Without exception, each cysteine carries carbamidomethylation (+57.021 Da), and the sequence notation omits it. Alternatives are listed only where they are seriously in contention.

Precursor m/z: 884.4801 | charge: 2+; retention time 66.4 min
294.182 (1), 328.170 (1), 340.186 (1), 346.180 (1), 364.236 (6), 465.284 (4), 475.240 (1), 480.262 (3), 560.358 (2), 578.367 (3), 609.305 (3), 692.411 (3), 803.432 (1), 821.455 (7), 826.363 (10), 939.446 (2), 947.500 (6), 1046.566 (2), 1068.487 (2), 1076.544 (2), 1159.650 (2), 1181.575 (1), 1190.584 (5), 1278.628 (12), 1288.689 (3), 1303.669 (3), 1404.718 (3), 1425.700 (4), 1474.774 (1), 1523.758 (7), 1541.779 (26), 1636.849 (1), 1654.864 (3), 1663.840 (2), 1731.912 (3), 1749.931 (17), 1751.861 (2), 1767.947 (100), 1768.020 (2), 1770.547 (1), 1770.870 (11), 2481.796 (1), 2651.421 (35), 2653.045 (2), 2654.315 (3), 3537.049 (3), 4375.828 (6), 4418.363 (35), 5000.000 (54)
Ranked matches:
#1 LLHTLNEPQIEWFK [0.99]
Chemical formula: C84H126N20O22; Theoretical neutral mass: 1766.9356 Da; Bond coverage: 11 of 13; Observed mass: 1766.946 Da; Residues whose order the peaks leave open: P8-Q9, F13-K14
Peak identities: y2 +FK = 294.182, y3 +W = 480.262, y4 +E = 609.305, y7 +PQI = 947.500, y8 +E = 1076.544, y9 +N = 1190.584, y10 +L = 1303.669, y11 +T = 1404.718, y12 +H = 1541.779, y13 +L = 1654.864, b3 +LLH = 364.236, b4 +T = 465.284, b5 +L = 578.367, b6 +N = 692.411, b7 +E = 821.455, b9 +PQ = 1046.566, b10 +I = 1159.650, b11 +E = 1288.689, b12 +W = 1474.774, y12-H2O = 1523.758, y13-H2O = 1636.849, b5-H2O = 560.358, prec = 1767.947

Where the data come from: Sample organism: Adineta vaga. The sample: material: whole animal soluble protein extract. The proteins underwent trypsin digestion. These spectra were measured on timsTOF Pro.